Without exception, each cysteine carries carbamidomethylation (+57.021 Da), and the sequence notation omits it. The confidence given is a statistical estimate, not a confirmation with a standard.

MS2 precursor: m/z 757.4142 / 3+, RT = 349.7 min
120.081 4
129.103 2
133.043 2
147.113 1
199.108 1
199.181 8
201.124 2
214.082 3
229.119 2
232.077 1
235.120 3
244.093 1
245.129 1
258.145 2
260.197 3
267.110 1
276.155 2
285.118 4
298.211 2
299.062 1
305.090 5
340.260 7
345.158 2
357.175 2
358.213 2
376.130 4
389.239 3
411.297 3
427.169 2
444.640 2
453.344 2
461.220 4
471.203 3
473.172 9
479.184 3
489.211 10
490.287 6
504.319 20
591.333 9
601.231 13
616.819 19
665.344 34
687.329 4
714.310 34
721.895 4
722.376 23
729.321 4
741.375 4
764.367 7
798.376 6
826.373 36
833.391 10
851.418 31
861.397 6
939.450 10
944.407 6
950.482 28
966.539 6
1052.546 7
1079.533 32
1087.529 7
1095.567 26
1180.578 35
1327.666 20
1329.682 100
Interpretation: SGCALLLLLPHEDAYLPFLK - high
Modifications: only the fixed ones
Molecular formula: C107H168N24O28S
Precursor error: +1.2 ppm
Share of listed intensity explained: 40%
Bond coverage: 11 of 19
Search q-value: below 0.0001
From protein: ATP-dependent RNA helicase (BN1205_043730, B9QF64)
Residues: 730-749
Organism: Toxoplasma gondii
Measured neutral mass: 2269.221 Da
Residues the ladder does not order: S1-C3, D13-L16, P17-F18
Fragment matches:
ion	m/z
immonium F	120.08
y1-H2O	129.10
immonium C(cam)	133.04
y1	147.11
y2	260.20
internal ALL	298.21
b3	305.09
internal LLL	340.26
internal CAL	345.16
internal LPF	358.21
b4	376.13
internal ALLL	411.30
internal LLLL	453.34
a5	461.22
b5-H2O	471.20
b5	489.21
y4	504.32
y10++	616.82
y11++	665.34
y12++	721.90
y8	966.54
y9	1095.57
y11	1329.68
Likely interfering peptide: LIPEMDQIFTEVEMTTLEK, 3+, precursor 756.38. Ions: y2 276.16, y3 389.24, y4 490.29, y5 591.33, y6 722.38, y7 851.42, y8 950.48, y9 1079.53, y10 1180.58

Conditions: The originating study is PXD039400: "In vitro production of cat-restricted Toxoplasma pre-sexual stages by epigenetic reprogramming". The study's record names Homo sapiens and Toxoplasma gondii RH. Sample conditions: strain: RH AP2XII-1 mAID / AP2XI-2 mAID; material: infected human foreskin fibroblast cells; genotype: AP2XII-1 and AP2XI-2 conditional double knockdown (auxin-inducible degron); treatment: indole-3-acetic acid (AP2 depletion); time: 48 h; medium: DMEM with 10% fetal bovine serum. Enzyme: trypsin. Mass spectrometer used: Q Exactive HF.